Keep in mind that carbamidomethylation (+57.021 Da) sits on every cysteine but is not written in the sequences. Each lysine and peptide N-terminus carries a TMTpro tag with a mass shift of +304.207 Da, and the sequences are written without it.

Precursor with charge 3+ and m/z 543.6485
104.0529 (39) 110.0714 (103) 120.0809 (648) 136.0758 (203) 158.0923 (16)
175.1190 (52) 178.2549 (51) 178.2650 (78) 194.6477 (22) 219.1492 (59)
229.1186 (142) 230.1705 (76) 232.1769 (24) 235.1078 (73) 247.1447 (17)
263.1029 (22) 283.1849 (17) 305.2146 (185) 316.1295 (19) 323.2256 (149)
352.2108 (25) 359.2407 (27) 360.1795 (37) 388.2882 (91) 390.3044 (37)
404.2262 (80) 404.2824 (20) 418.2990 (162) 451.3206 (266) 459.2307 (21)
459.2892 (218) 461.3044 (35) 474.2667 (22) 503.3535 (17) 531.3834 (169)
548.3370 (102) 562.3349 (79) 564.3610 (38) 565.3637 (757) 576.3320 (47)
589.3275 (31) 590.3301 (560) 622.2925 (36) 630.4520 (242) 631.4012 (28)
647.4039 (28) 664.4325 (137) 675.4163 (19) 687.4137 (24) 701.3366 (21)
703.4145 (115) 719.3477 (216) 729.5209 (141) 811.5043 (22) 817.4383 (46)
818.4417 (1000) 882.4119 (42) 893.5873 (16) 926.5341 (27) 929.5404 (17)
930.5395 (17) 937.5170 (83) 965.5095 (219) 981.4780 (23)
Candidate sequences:
* PGMLDFVNK (0.99)
Modified residues: only the fixed ones; Calculated monoisotopic mass: 1627.9253 Da; Precursor mass error: -1.0 ppm; Matched intensity: 66%; Cleavages seen: 7 of 8; From protein: Enoyl-CoA delta isomerase 2 (Eci2, Q9WUR2); Location: 80-88; Species: Mus musculus; Neutral mass: 1627.924 Da
Fragment matches: 104.0529 = imm M | 120.0809 = imm F | 219.1492 = internal FV-CO | 229.1186 = internal LD | 235.1078 = internal DF-CO | 247.1447 = internal FV | 263.1029 = internal DF | 283.1849 = y2++ | 305.2146 = cleaved tag | 451.3206 = y1+ | 459.2892 = b2+ | 548.3370 = y2-NH3+ | 562.3349 = a3+ | 565.3637 = y2+ | 590.3301 = b3+ | 647.4039 = y3-NH3+ | 664.4325 = y3+ | 675.4163 = a4+ | 703.4145 = b4+ | 811.5043 = y4+ | 818.4417 = b5+ | 926.5341 = y5+ | 937.5170 = a6+ | 965.5095 = b6+

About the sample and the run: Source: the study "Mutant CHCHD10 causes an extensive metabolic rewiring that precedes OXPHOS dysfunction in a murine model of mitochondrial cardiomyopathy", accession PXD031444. Organism of origin: Mus musculus. Protease: trypsin. Mass spectrometer: Orbitrap Fusion Lumos. Fragmentation method: HCD.